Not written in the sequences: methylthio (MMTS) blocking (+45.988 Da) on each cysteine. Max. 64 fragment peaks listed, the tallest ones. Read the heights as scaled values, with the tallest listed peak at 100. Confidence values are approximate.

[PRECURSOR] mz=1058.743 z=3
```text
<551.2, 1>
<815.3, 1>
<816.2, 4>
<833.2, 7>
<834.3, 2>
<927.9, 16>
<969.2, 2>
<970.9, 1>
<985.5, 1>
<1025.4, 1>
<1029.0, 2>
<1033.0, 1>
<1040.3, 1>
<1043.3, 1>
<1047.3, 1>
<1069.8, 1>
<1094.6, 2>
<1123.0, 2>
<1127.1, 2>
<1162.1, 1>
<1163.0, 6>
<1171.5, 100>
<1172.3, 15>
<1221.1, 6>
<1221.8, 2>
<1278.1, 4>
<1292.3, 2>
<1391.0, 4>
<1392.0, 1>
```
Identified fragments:
y18 2+	1123.0
y19 2+ +P	1171.5
y20 2+ +V	1221.1
y21 2+ +N	1278.1
y23 2+ +PE	1391.0
y23 3+	927.9
b7	833.2
b7-NH3	816.2
b7 isotope	834.3
Putative peptide: CDEPENVPGCENWFDEEDKSQNQNQK
Assignment confidence: 60%
Measured neutral mass: 3173.207 Da

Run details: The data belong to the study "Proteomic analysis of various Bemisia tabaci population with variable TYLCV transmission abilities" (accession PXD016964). The material is from Bemisia tabaci. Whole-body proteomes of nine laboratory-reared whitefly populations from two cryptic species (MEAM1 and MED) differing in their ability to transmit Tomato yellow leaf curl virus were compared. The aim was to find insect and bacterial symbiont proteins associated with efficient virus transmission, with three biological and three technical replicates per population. Digest: trypsin. The mass spectrometer was LTQ Orbitrap Velos. Expect fragment mass errors of up to 0.5 m/z.